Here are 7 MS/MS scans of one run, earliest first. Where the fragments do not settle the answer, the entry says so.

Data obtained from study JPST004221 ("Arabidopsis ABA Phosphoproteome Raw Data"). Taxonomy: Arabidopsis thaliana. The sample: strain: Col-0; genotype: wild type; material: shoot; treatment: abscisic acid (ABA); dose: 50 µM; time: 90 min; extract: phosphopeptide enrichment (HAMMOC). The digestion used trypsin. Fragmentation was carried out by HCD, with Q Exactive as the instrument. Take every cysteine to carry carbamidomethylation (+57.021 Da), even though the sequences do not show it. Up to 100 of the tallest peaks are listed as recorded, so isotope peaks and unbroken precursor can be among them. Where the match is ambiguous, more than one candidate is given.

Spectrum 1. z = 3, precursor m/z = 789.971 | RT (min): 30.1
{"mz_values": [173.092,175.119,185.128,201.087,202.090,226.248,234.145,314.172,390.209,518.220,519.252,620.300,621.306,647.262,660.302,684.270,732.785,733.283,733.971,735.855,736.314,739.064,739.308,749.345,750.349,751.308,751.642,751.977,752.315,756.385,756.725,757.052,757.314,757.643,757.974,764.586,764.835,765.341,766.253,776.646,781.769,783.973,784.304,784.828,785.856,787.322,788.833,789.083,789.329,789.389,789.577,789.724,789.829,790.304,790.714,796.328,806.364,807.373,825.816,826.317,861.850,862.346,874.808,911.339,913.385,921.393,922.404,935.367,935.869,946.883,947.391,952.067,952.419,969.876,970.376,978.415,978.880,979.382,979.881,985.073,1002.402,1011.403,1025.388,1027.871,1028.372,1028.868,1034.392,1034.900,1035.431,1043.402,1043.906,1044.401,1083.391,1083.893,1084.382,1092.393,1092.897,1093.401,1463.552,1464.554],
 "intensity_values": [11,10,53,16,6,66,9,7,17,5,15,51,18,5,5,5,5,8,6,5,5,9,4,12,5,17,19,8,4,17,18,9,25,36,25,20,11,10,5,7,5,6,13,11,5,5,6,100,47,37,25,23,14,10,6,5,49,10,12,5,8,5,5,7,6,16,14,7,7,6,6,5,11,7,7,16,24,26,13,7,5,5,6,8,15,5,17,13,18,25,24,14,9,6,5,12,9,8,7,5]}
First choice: ALESM(+15.99)MKDES(+79.97)DGGDGETESQR [95%]; alternatively ALESMM(+15.99)KDES(+79.97)DGGDGETESQR [5%]
Too few site-determining ions to place the modification firmly.
Backbone bonds with an ion: 11 of 20 | Neutral mass: 2366.891 Da
Labelled peaks (top candidate):
175.12,y1
390.21,y3
519.25,y4
620.30,y5
749.35,y6
806.36,y7
921.39,y8
978.42,y9
1035.43,y10
518.22,y10++
1027.87,y18++
1092.39,y19++
185.13,b2
314.17,b3
781.77,b14++
874.81,b16++
1463.55,y14-H3PO4
796.33,y15-H3PO4++
861.85,y16-H3PO4++
935.37,y17-H3PO4++
978.88,y18-H3PO4++
1043.40,y19-H3PO4++
1083.39,y19-H2O++
732.79,b14-H3PO4++
825.82,b16-H3PO4++
757.31,precursor-H3PO4+++
783.97,precursor-H2O+++
784.30,precursor-NH3+++
621.31,y5 isotope
733.28,b14-H3PO4++ isotope
750.35,y6 isotope
757.64,precursor-H3PO4+++ isotope
757.97,precursor-H3PO4+++ 2nd isotope
807.37,y7 isotope
826.32,b16-H3PO4++ isotope
862.35,y16-H3PO4++ isotope
922.40,y8 isotope
935.87,y17-H3PO4++ isotope
979.38,y18-H3PO4++ isotope
979.88,y18-H3PO4++ 2nd isotope
1028.37,y18++ isotope
1028.87,y18++ 2nd isotope
1043.91,y19-H3PO4++ isotope
1044.40,y19-H3PO4++ 2nd isotope
1083.89,y19-H2O++ isotope
1092.90,y19++ isotope
1093.40,y19++ 2nd isotope
1464.55,y14-H3PO4 isotope

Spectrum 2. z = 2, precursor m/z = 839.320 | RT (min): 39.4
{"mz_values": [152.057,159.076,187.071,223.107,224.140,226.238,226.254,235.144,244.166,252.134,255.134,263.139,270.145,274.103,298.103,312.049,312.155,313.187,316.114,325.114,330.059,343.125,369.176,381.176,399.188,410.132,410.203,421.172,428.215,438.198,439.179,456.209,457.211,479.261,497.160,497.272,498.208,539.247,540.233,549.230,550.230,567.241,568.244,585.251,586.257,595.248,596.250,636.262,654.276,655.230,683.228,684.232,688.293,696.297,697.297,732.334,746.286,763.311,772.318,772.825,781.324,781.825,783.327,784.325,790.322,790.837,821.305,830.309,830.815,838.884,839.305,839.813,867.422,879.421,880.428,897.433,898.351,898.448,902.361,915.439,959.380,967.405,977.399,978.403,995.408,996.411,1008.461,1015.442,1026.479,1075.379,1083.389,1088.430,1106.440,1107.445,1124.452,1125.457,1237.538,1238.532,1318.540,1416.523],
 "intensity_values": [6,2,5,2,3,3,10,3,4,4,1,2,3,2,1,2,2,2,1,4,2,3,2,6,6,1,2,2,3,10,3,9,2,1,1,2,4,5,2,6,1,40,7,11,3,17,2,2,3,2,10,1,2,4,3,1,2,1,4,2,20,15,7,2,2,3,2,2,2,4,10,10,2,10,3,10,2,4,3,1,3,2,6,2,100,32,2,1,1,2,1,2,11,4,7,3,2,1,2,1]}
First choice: GESS(+79.97)LEPDSTPSS(+79.97)PK [80%]; alternatively GES(+79.97)SLEPDSTPSS(+79.97)PK [10%]; alternatively GESS(+79.97)LEPDSTPS(+79.97)SPK [5%]
Too few site-determining ions to place the modification firmly.
Neutral mass: 1676.625 Da
Labelled peaks (top candidate):
244.17,y2
595.25,y5
696.30,y6
783.33,y7
898.35,y8
995.41,y9
498.21,y9++
1124.45,y10
1237.54,y11
746.29,y13++
187.07,b2
274.10,b3
683.23,b6
1083.39,b10
313.19,y3-H3PO4
497.27,y5-H3PO4
897.43,y9-H3PO4
977.40,y9-H2O
1026.48,y10-H3PO4
1106.44,y10-H2O
343.13,b4-H3PO4
456.21,b5-H3PO4
585.25,b6-H3PO4
159.08,a2
655.23,a6
790.32,precursor-H3PO4++
830.31,precursor-H2O++
410.13,S(+79.97)LE internal
457.21,b5-H3PO4 isotope
586.26,b6-H3PO4 isotope
596.25,y5 isotope
684.23,b6 isotope
697.30,y6 isotope
784.33,y7 isotope
830.82,precursor-H2O++ isotope
978.40,y9-H2O isotope
996.41,y9 isotope
1107.45,y10-H2O isotope
1125.46,y10 isotope
1238.53,y11 isotope

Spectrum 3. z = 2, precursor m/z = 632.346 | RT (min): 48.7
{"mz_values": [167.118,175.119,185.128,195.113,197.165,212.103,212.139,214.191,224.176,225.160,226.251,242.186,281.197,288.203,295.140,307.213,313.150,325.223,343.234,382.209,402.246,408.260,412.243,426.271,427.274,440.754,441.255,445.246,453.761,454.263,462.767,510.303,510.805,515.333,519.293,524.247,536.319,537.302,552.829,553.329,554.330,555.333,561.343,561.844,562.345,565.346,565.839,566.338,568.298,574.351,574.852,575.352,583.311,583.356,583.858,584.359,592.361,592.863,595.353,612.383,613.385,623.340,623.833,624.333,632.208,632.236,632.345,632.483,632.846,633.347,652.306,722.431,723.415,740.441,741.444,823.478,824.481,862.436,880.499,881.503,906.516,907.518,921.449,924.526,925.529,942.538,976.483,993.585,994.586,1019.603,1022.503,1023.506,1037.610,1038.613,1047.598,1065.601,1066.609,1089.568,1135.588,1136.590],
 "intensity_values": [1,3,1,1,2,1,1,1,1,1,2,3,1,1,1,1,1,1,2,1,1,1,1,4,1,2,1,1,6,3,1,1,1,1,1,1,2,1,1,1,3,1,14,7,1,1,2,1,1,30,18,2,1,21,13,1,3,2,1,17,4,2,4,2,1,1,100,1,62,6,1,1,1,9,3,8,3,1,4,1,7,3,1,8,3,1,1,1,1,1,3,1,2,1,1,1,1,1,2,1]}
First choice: KITT(+79.97)QPINIR [99%]
Backbone bonds with an ion: 9 of 9 | Neutral mass: 1262.677 Da
Labelled peaks:
175.12,y1
288.20,y2
402.25,y3
515.33,y4
612.38,y5
740.44,y6
921.45,y7
1022.50,y8
1135.59,y9
568.30,y9++
242.19,b2
343.23,b3
524.25,b4
652.31,b5
862.44,b7
976.48,b8
1089.57,b9
595.35,y5-NH3
723.42,y6-NH3
823.48,y7-H3PO4
412.24,y7-H3PO4++
924.53,y8-H3PO4
462.77,y8-H3PO4++
1037.61,y9-H3PO4
224.18,b2-H2O
225.16,b2-NH3
325.22,b3-H2O
426.27,b4-H3PO4
554.33,b5-H3PO4
214.19,a2
583.36,precursor-H3PO4++
623.34,precursor-H2O++
623.83,precursor-NH3++
632.35,precursor++
427.27,b4-H3PO4 isotope
555.33,b5-H3PO4 isotope
583.86,precursor-H3PO4++ isotope
584.36,precursor-H3PO4++ 2nd isotope
613.39,y5 isotope
624.33,precursor-NH3++ isotope
632.85,precursor++ isotope
633.35,precursor++ 2nd isotope
741.44,y6 isotope
824.48,y7-H3PO4 isotope
925.53,y8-H3PO4 isotope
1023.51,y8 isotope
1038.61,y9-H3PO4 isotope
1136.59,y9 isotope

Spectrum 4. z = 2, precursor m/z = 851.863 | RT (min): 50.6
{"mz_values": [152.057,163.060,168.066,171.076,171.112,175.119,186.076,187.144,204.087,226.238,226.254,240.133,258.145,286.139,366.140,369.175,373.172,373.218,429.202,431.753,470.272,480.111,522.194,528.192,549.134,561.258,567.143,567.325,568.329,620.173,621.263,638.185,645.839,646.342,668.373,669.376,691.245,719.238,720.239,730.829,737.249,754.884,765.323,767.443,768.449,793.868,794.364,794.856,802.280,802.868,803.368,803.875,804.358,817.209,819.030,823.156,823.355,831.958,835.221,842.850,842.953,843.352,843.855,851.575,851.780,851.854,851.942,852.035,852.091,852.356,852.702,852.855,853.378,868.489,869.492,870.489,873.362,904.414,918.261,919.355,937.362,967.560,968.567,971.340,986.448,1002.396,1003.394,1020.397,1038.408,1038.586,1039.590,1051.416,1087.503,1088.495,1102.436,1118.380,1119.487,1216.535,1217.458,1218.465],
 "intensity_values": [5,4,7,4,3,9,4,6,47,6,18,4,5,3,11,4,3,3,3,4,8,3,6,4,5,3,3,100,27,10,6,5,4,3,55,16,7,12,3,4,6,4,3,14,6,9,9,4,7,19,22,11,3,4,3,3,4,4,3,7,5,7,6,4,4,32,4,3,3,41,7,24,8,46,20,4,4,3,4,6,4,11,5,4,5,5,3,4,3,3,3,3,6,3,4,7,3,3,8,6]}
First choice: ES(+79.97)SGGS(+79.97)AVTVTPPPTR [50%]; alternatively ESS(+79.97)GGS(+79.97)AVTVTPPPTR [40%]; alternatively ES(+79.97)S(+79.97)GGSAVTVTPPPTR [5%]
Too few site-determining ions to place the modification firmly.
Neutral mass: 1701.711 Da
Labelled peaks (top candidate):
175.12,y1
373.22,y3
470.27,y4
567.33,y5
668.37,y6
767.44,y7
868.49,y8
967.56,y9
1038.59,y10
835.22,b8
480.11,b5-H2O
567.14,b6-H3PO4
638.19,b7-H3PO4
737.25,b8-H3PO4
817.21,b8-H2O
918.26,b9-H2O
937.36,b10-H3PO4
1038.41,b11-H3PO4
1118.38,b11-H2O
802.87,precursor-H3PO4++
842.85,precursor-H2O++
851.85,precursor++
171.11,AV internal
568.33,y5 isotope
669.38,y6 isotope
768.45,y7 isotope
803.37,precursor-H3PO4++ isotope
803.88,precursor-H3PO4++ 2nd isotope
843.35,precursor-H2O++ isotope
843.86,precursor-H2O++ 2nd isotope
869.49,y8 isotope
870.49,y8 2nd isotope
968.57,y9 isotope
1039.59,y10 isotope

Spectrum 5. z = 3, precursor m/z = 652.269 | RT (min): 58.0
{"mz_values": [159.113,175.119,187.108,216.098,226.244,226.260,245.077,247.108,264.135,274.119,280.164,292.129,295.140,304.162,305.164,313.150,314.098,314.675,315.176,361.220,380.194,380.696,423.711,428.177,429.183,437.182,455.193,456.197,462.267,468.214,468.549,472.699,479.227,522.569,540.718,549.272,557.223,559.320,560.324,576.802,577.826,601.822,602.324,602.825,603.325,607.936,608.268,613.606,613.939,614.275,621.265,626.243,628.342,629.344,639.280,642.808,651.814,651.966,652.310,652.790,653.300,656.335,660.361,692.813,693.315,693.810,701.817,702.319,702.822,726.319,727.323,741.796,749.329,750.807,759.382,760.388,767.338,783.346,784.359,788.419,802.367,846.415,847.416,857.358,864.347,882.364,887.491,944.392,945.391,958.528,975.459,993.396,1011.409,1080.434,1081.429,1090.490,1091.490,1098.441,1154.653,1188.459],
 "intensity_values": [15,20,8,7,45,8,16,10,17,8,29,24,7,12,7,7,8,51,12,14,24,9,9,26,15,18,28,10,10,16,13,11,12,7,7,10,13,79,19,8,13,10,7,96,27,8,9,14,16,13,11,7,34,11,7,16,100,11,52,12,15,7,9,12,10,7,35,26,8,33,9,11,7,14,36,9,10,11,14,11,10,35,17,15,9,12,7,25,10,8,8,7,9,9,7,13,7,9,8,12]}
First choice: QYYPSQDESMS(+79.97)PTSVR [99%]
Backbone bonds with an ion: 12 of 15 | Neutral mass: 1953.785 Da
Labelled peaks:
175.12,y1
361.22,y3
462.27,y4
559.32,y5
280.16,y5++
726.32,y6
857.36,y7
944.39,y8
472.70,y8++
1188.46,y10
750.81,y13++
292.13,b2
455.19,b3
639.28,b5
767.34,b6
882.36,b7
1011.41,b8
1098.44,b9
628.34,y6-H3PO4
314.68,y6-H3PO4++
759.38,y7-H3PO4
380.19,y7-H3PO4++
846.42,y8-H3PO4
423.71,y8-H3PO4++
975.46,y9-H3PO4
1090.49,y10-H3PO4
701.82,y13-H3PO4++
741.80,y13-H2O++
783.35,y14-H3PO4++
274.12,b2-H2O
437.18,b3-H2O
621.27,b5-H2O
749.33,b6-H2O
864.35,b7-H2O
993.40,b8-H2O
1080.43,b9-H2O
264.14,a2
159.11,SV-CO internal
187.11,SV internal
216.10,SQ internal
245.08,DE internal
295.14,PSQ-H2O internal
313.15,PSQ internal
428.18,PSQD internal
557.22,PSQDE internal
315.18,y6-H3PO4++ isotope
380.70,y7-H3PO4++ isotope
429.18,PSQD internal isotope
456.20,b3 isotope
560.32,y5 isotope
629.34,y6-H3PO4 isotope
702.32,y13-H3PO4++ isotope
702.82,y13-H3PO4++ 2nd isotope
727.32,y6 isotope
760.39,y7-H3PO4 isotope
847.42,y8-H3PO4 isotope
945.39,y8 isotope
1081.43,b9-H2O isotope
1091.49,y10-H3PO4 isotope

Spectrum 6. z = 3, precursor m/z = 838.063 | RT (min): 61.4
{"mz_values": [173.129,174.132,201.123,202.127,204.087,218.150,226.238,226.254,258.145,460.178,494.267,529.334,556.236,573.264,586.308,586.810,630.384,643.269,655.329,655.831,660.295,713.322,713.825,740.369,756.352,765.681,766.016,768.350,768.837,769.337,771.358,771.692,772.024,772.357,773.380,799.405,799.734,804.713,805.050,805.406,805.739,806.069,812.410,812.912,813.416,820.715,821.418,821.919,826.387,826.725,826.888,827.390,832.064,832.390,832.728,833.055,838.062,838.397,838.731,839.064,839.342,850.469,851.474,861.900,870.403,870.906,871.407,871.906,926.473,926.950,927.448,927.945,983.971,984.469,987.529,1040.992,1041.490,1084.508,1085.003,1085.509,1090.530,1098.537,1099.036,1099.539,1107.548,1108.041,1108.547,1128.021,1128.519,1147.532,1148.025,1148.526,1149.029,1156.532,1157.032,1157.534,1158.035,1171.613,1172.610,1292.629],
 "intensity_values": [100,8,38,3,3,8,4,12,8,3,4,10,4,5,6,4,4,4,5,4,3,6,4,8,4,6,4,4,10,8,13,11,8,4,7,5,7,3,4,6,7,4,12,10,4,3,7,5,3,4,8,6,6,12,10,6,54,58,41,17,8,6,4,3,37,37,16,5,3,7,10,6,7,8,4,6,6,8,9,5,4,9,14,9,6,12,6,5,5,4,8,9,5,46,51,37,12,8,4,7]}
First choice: TVGSSNNISVQSS(+79.97)PSHGYTPTIAK [95%]
Backbone bonds with an ion: 15 of 23 | Neutral mass: 2511.167 Da
Labelled peaks:
218.15,y2
529.33,y5
630.38,y6
850.47,y8
987.53,y9
494.27,y9++
1171.61,y11
586.31,y11++
713.32,y13++
826.89,y15++
870.40,y16++
926.95,y17++
983.97,y18++
1040.99,y19++
1084.51,y20++
1128.02,y21++
1156.53,y22++
771.36,y22+++
201.12,b2
258.15,b3
660.30,b7
773.38,b8
1148.03,b22++
768.35,y14-H2O++
768.84,y14-NH3++
821.42,y16-H3PO4++
1107.55,y22-H3PO4++
1147.53,y22-H2O++
643.27,b7-NH3
756.35,b8-NH3
1099.04,b22-H3PO4++
173.13,a2
805.41,precursor-H3PO4+++
832.06,precursor-H2O+++
832.39,precursor-NH3+++
838.06,precursor+++
174.13,a2 isotope
202.13,b2 isotope
586.81,y11++ isotope
713.83,y13++ isotope
769.34,y14-NH3++ isotope
771.69,y22+++ isotope
772.02,y22+++ 2nd isotope
772.36,y22+++ 3rd isotope
805.74,precursor-H3PO4+++ isotope
806.07,precursor-H3PO4+++ 2nd isotope
821.92,y16-H3PO4++ isotope
827.39,y15++ isotope
832.73,precursor-NH3+++ isotope
833.06,precursor-NH3+++ 2nd isotope
838.40,precursor+++ isotope
838.73,precursor+++ 2nd isotope
839.06,precursor+++ 3rd isotope
851.47,y8 isotope
870.91,y16++ isotope
871.41,y16++ 2nd isotope
871.91,y16++ 3rd isotope
927.45,y17++ isotope
927.95,y17++ 2nd isotope
984.47,y18++ isotope
1041.49,y19++ isotope
1085.00,y20++ isotope
1085.51,y20++ 2nd isotope
1099.54,b22-H3PO4++ isotope
1108.04,y22-H3PO4++ isotope
1108.55,y22-H3PO4++ 2nd isotope
1128.52,y21++ isotope
1148.53,b22++ isotope
1149.03,b22++ 2nd isotope
1157.03,y22++ isotope
1157.53,y22++ 2nd isotope
1158.04,y22++ 3rd isotope
1172.61,y11 isotope

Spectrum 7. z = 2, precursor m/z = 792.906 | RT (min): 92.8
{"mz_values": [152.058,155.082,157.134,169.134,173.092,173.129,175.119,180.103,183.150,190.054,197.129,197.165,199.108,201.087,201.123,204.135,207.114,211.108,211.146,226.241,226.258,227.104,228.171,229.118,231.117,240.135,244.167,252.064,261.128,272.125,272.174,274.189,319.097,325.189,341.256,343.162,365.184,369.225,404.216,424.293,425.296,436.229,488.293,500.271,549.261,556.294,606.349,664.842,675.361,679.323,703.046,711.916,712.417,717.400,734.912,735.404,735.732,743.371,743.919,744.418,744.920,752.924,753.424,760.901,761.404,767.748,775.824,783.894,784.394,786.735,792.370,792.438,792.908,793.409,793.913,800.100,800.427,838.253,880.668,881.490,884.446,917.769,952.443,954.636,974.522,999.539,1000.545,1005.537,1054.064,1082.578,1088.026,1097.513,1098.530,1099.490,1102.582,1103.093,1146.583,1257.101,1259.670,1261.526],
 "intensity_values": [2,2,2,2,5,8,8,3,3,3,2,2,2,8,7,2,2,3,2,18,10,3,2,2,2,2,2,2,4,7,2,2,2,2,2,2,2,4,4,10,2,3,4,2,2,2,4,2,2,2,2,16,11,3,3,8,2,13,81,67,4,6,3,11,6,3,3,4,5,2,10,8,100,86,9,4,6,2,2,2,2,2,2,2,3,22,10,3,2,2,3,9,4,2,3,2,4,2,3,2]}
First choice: KVLM(+15.99)PNLS(+79.97)GIFNR [98%]
Backbone bonds with an ion: 5 of 12 | Neutral mass: 1583.797 Da
Labelled peaks:
175.12,y1
436.23,y3
1097.51,y9
549.26,y9++
679.32,y11++
228.17,b2
341.26,b3
488.29,b4
675.36,y6-H3PO4
999.54,y9-H3PO4
500.27,y9-H3PO4++
1146.58,y10-H3PO4
1259.67,y11-H3PO4
211.15,b2-NH3
424.29,b4-CH4SO
881.49,b8-H3PO4
743.92,precursor-H3PO4++
760.90,precursor-CH4SO++
783.89,precursor-H2O++
784.39,precursor-NH3++
792.91,precursor++
325.19,PNL internal
425.30,b4-CH4SO isotope
744.42,precursor-H3PO4++ isotope
744.92,precursor-H3PO4++ 2nd isotope
761.40,precursor-CH4SO++ isotope
793.41,precursor++ isotope
793.91,precursor++ 2nd isotope
1000.55,y9-H3PO4 isotope